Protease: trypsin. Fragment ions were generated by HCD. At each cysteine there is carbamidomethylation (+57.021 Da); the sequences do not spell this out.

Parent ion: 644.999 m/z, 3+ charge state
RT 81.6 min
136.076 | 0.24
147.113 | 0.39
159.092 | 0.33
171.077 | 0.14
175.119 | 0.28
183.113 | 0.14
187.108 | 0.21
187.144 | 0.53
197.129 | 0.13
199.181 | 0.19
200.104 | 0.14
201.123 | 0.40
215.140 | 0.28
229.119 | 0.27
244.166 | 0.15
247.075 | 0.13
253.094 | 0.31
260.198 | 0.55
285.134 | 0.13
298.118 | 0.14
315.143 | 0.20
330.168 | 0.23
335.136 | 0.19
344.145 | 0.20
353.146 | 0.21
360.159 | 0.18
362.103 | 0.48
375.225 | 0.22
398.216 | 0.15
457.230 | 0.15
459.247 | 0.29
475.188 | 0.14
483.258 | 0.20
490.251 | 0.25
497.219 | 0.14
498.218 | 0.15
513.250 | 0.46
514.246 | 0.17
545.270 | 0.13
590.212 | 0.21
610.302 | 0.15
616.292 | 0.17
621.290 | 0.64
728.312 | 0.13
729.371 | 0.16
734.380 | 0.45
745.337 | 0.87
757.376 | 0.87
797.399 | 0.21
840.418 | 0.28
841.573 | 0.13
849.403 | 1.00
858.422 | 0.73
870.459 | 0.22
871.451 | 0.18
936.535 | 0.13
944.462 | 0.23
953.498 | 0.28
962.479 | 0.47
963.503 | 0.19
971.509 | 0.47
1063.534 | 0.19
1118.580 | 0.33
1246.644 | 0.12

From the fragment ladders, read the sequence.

With m/z 644.999 and charge 3+, the precursor has a neutral mass of 1931.975 Da.

y ladder, read from the C-terminal end, beginning with water plus a proton (19.018):
y1 147.113: +128.095 = K
y2 260.198: +113.085 = L/I
y3 375.225: +115.027 = D
y4 490.251: +115.026 = D
y5 621.290: +131.039 = M
y6 734.380: +113.090 = L/I
y7 849.403: +115.023 = D
y8 962.479: +113.076 = L/I
y9 1063.534: +101.055 = T
Step from the final y ion to the whole peptide (MH+): 869.45 = a gap (residues unknown)

We read the b series from the N-terminus, starting from a proton (1.007):
b? 398.216: +397.209 = a gap (residues unknown)
b? 513.250: +115.034 = D
b? 757.376: +244.126 = a gap that could be F + P, or L/I + M
b? 870.459: +113.083 = L/I
b? 971.509: +101.050 = T

Sequence with mass gaps: <397.209>D<244.126>LTLDLMDDLK. I and L are not distinguished.

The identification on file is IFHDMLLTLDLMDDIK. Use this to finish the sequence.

- IFH: calculated 397.211, observed 397.209
- ML: calculated 244.125, observed 244.126
The peptide's calculated mass is 1931.974 Da.

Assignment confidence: 0.99
Annotated peaks: 147.113 [y1]; 260.198 [y2]; 375.225 [y3]; 490.251 [y4]; 621.290 [y5]; 734.380 [y6]; 849.403 [y7]; 962.479 [y8]; 1063.534 [y9]; 398.216 [b3]; 513.250 [b4]; 757.376 [b6]; 870.459 [b7]; 971.509 [b8]; 944.462 [y8-H2O]; 953.498 [b8-H2O]; 330.168 [int. TLD]; 344.145 [int. DDI]; 360.159 [int. DML]; 362.103 [int. MDD]; 475.188 [int. DLMD]; 497.219 [int. HDML]
Further peaks fit a co-eluting peptide: QASTIWQFLLGNDFHR/3 at m/z 645.00, with 175.119 [y1]; 200.104 [b2]; 459.247 [y3]; 745.337 [y6]; 858.422 [y7]; 1118.580 [y9]